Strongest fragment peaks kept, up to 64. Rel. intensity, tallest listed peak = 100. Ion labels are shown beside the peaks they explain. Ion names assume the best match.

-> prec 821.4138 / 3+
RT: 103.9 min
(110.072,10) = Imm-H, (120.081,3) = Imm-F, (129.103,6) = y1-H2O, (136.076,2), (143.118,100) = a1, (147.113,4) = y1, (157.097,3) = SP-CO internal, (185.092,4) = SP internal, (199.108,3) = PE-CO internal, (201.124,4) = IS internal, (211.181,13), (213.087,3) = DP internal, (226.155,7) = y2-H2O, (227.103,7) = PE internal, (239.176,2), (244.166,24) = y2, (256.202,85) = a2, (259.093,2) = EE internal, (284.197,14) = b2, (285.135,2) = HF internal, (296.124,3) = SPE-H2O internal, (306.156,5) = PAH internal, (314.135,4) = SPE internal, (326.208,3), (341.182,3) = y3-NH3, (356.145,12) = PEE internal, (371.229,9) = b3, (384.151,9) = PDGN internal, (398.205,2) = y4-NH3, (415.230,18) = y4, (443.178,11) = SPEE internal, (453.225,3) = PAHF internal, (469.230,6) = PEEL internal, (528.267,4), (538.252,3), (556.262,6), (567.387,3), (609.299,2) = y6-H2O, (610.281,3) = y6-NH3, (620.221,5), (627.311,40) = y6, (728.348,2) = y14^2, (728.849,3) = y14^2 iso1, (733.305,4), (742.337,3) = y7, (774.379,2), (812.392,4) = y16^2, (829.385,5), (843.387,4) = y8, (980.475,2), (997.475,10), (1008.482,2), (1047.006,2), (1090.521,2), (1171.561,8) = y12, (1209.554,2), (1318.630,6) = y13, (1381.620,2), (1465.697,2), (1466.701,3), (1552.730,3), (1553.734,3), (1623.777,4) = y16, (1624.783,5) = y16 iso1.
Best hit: (+57.02)-LISPEELPAHFGGTLTDPDGNPK - 0.70 or anything else - 0.30
Neutral mass: 2461.220 Da

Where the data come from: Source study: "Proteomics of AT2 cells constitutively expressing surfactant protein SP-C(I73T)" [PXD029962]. Organism(s): Mus musculus. Recorded for this sample: strain: C57BL/6J; material: isolated lung alveolar type 2 cells; genotype: Sftpc I73T knock-in (I73T/CreERT). The protease used was trypsin. These are HCD spectra acquired on Q Exactive HF.